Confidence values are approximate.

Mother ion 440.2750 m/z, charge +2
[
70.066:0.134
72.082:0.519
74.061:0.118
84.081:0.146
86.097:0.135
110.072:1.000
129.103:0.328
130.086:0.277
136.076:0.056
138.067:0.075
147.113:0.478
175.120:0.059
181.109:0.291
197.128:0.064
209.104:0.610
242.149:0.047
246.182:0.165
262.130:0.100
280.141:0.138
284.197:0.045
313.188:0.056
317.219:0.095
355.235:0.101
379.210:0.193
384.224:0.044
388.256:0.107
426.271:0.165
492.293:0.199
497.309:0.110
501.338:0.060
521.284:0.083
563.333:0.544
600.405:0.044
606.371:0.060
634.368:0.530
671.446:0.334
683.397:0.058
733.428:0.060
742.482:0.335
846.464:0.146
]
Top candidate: HAAVIAAVK
Probability correct: 0.99
PTMs: none | Precursor error: +1.9 ppm | Backbone bonds with an ion: 8 of 8 | Measured neutral mass: 878.535 Da
Peaks accounted for: 110.07 immonium H, 209.10 b2, 563.33 b6, 634.37 b7, 72.08 immonium V, 147.11 y1, 742.48 y8, 671.45 y7, 129.10 y1-H2O, 181.11 a2, 130.09 y1-NH3, 492.29 b5, 379.21 b4, 246.18 y2, 84.08 immonium K-NH3, 280.14 b3, 86.10 immonium L/I, 388.26 y4, 355.24 AAVI internal, 262.13 b3-H2O, 317.22 y3, 501.34 y5, 606.37 a7, 242.15 AAV internal, 284.20 AVI internal, 600.41 y6

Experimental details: The sample originates from Homo sapiens. Sample conditions: extract: MHC class I immunoprecipitated peptides. No enzymatic digestion preceded the measurement of these peptides. Data acquired on orbitrap.